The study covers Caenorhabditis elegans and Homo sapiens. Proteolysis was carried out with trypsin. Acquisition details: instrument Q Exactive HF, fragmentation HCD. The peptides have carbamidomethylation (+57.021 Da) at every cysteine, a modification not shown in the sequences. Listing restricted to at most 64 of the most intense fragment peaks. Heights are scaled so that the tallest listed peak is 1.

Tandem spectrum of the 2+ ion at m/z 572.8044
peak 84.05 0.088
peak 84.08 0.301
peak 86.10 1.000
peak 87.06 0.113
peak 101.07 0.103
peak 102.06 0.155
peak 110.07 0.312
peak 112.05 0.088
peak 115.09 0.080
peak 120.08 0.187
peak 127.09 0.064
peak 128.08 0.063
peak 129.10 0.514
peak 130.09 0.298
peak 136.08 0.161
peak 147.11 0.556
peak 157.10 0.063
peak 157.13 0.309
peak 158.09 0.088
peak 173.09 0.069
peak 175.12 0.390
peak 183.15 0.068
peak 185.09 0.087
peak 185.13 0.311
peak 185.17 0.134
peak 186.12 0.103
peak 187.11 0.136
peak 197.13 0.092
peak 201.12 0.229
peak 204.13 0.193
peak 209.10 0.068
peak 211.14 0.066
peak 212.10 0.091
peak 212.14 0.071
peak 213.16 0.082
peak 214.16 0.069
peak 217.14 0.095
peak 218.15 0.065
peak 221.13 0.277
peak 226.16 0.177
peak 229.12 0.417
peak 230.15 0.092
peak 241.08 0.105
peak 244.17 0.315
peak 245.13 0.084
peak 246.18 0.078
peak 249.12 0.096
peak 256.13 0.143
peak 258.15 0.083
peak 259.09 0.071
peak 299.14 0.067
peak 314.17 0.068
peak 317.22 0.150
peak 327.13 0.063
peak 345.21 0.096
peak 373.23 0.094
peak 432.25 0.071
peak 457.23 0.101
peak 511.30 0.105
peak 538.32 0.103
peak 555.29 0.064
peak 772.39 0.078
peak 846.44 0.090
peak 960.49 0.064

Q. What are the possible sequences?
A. LANGGGSGVDLGK
Confidence in the match: 99%
Could also be: none

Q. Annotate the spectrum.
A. 84.08 imm. K-NH3, 86.10 imm. L/I, 87.06 imm. N, 129.10 y1-H2O, 130.09 y1-NH3, 147.11 y1, 157.13 a2, 185.13 b2, 186.12 y2-H2O, 187.11 y2-NH3, 204.13 y2, 317.22 y3, 432.25 y4, 772.39 y9-NH3, 846.44 y10

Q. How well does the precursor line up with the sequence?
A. Error +5.1 ppm vs. calculated m/z 572.8015.